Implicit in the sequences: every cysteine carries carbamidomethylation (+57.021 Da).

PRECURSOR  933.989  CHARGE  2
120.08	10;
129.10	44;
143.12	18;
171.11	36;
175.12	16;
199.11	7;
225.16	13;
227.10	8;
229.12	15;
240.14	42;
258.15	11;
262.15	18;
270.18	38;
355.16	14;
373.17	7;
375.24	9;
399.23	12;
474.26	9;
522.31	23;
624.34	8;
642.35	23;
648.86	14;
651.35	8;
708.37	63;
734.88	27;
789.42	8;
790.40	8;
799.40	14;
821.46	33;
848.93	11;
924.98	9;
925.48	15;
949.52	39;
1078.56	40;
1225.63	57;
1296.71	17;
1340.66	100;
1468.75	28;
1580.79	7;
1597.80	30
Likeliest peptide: GLVEKDFEQIGEFLSR, probability 99%
Modifications: none | Formula: C84H131N21O27 | Theoretical neutral mass: 1865.9523 Da | Matched intensity: 87% | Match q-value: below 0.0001 | Precursor neutral mass: 1865.963 Da | Order not shown by the fragments: G1-L2
Ions assigned: 120.08 = imm F, 143.12 = a2, 171.11 = b2, 175.12 = y1, 229.12 = int. VE, 240.14 = int. EK-H2O, 258.15 = int. EK, 262.15 = y2, 270.18 = b3, 355.16 = int. EKD-H2O, 373.17 = int. EKD, 375.24 = y3, 399.23 = b4, 522.31 = y4, 624.34 = b6-H2O, 642.35 = b6, 651.35 = y5, 708.37 = y6, 734.88 = y12++, 789.42 = b7, 790.40 = y13-H2O++, 799.40 = y13++, 821.46 = y7, 848.93 = y14++, 924.98 = precursor-H2O++, 925.48 = precursor-NH3++, 949.52 = y8, 1078.56 = y9, 1225.63 = y10, 1340.66 = y11, 1468.75 = y12, 1597.80 = y13

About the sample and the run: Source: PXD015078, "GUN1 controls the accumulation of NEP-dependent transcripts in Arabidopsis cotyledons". Species of origin: Arabidopsis thaliana. Conditions of this sample: strain: Col-0; genotype: wild type; material: seedlings (cotyledons); treatment: lincomycin; time: 6 days after sowing; extract: soluble protein fraction. For digestion, trypsin was used. Spectra were acquired on Q Exactive.